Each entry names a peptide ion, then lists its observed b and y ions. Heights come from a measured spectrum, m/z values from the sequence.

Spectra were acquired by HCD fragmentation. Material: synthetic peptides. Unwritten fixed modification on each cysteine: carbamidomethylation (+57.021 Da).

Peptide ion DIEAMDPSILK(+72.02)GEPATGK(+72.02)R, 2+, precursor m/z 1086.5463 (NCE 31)
175.119|14 y1;229.118|11 b2;358.161|19 b3;375.235|1 y2;429.198|25 b4;432.257|5 y3;533.304|3 y4;560.238|6 b5;
604.341|1 y5;657.375|1 y11²⁺;675.265|5 b6;700.891|1 y12²⁺;701.394|30 y6;749.417|8 y13²⁺;806.931|1 y14²⁺;820.398|1 b15²⁺;
830.437|3 y7;859.350|1 b8;887.458|31 y8;972.434|3 b9;1085.518|3 b10;1087.574|100 y9;1200.658|13 y10;1285.634|2 b11;
1313.742|3 y11;1342.656|1 b12;1400.774|1 y12;1497.827|17 y13;1612.854|6 y14;1743.895|1 y15;1814.932|1 y16

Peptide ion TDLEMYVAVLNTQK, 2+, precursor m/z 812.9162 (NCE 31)
147.113|32 y1;217.082|47 b2;275.171|13 y2;330.166|100 b3;376.219|34 y3;459.209|48 b4;490.262|62 y4;590.249|19 b5;
603.346|76 y5;702.414|35 y6;762.392|5 y13²⁺;773.452|66 y7;872.520|27 y8;923.418|13 b8;1022.486|4 b9;1035.583|49 y9;
1135.570|6 b10;1166.624|36 y10;1249.613|5 b11;1295.666|9 y11;1408.750|1 y12;1523.777|1 y13

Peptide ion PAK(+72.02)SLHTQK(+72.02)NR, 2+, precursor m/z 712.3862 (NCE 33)
369.213|25 b3;456.245|21 b4;628.341|37 y9²⁺;718.384|69 y5;855.443|100 y6;1055.559|88 y8

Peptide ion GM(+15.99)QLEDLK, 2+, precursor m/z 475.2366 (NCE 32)
147.113|57 y1;205.064|52 b2;260.197|100 y2;309.179|2 y5²⁺;333.123|22 b3;373.208|2 y6²⁺;375.224|27 y3;446.207|5 b4;
446.726|7 y7²⁺;504.266|30 y4;575.249|1 b5;617.350|38 y5;690.276|1 b6;745.409|68 y6;803.360|2 b7;892.444|1 y7

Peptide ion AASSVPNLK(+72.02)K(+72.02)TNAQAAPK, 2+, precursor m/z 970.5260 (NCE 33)
143.081|31 b2;147.113|17 y1;230.114|17 b3;244.166|66 y2;315.203|19 y3;317.146|17 b4;386.240|12 y4;416.214|11 b5;
514.298|8 y5;585.336|13 y6;699.378|15 y7;762.923|39 y13²⁺;800.426|40 y8;940.510|10 b9;1000.542|46 y9;1200.658|36 y10;
1313.742|11 y11;1524.838|100 y13

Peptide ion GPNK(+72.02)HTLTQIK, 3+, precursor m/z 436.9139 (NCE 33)
147.113|100 y1;155.081|46 b2;260.197|59 y2;303.653|16 b5²⁺;388.255|14 y3;410.719|9 b7²⁺;420.751|24 y7²⁺;461.243|7 b8²⁺;
469.241|7 b4;489.303|90 y4;520.809|24 y8²⁺;525.272|7 b9²⁺;577.830|35 y9²⁺;602.387|52 y5;606.299|14 b5;626.356|6 y10²⁺;
703.435|82 y6;707.347|11 b6;840.494|53 y7;1049.537|8 b9

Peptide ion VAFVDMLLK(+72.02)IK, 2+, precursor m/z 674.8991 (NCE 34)
147.113|99 y1;171.113|100 b2;260.197|35 y2;318.181|51 b3;460.313|60 y3;573.397|44 y4;817.522|41 y6;932.549|91 y7;
1031.617|38 y8

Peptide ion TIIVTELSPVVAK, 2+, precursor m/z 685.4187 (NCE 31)
147.113|15 y1;215.139|100 b2;218.150|10 y2;317.218|9 y3;328.223|34 b3;427.292|4 b4;472.277|9 y9²⁺;513.340|26 y5;
528.339|4 b5;600.372|24 y6;657.382|4 b6;713.456|17 y7;770.466|1 b7;842.498|14 y8;943.546|52 y9;1042.614|26 y10;
1053.619|1 b10;1155.698|22 y11;1223.725|1 b12